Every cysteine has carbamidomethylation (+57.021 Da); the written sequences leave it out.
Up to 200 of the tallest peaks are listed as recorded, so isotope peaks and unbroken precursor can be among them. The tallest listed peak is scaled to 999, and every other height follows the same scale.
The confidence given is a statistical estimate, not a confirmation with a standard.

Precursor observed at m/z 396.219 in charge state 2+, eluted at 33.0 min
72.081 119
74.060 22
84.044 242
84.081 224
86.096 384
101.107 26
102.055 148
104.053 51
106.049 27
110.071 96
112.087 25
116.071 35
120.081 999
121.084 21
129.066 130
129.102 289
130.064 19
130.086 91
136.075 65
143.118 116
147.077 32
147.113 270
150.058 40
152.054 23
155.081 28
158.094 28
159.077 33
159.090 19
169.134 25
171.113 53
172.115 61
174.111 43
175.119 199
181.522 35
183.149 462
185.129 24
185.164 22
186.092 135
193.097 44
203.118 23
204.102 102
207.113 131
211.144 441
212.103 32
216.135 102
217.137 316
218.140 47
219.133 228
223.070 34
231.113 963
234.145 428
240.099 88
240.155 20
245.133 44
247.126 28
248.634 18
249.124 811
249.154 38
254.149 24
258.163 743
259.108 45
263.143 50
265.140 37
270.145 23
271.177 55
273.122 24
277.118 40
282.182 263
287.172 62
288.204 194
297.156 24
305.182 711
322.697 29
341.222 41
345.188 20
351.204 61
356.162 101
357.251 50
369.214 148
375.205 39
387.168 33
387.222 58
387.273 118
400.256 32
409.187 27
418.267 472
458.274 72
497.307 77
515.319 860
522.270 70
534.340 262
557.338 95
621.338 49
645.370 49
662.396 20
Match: EFPLASK
Posterior probability: 99%
Modifications: none
Molecular formula: C37H58N8O11
Monoisotopic mass: 790.4225 Da
Bond coverage: 5 of 6
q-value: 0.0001
Species: Toxoplasma gondii
Precursor neutral mass: 790.423 Da
Residues whose order the peaks leave open: E1-F2
Ions assigned: 84.044 [immonium E-H2O], 84.081 [immonium K-NH3], 86.096 [immonium L/I], 101.107 [immonium K], 102.055 [a1], 120.081 [immonium F], 121.084 [immonium F isotope], 129.102 [y1-H2O], 130.086 [y1-NH3], 147.113 [y1], 159.077 [internal-AS], 183.149 [internal-PL-CO], 185.129 [internal-LA], 211.144 [internal-PL], 216.135 [y2-H2O], 234.145 [y2], 249.124 [a2], 258.163 [y5^2+], 259.108 [b2-H2O], 277.118 [b2], 282.182 [internal-PLA], 287.172 [y3-H2O], 305.182 [y3], 356.162 [b3-H2O], 369.214 [internal-PLAS], 400.256 [y4-H2O], 418.267 [y4], 497.307 [y5-H2O], 515.319 [y5]

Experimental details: This sample is of Toxoplasma gondii ME49 origin. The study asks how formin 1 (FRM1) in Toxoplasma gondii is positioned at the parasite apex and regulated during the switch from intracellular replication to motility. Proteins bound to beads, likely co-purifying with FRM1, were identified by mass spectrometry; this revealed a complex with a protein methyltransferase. Conditions of this sample: strain: ME49; extract: in-gel tryptic digest. The protease here was trypsin. MS/MS acquired on Orbitrap Eclipse.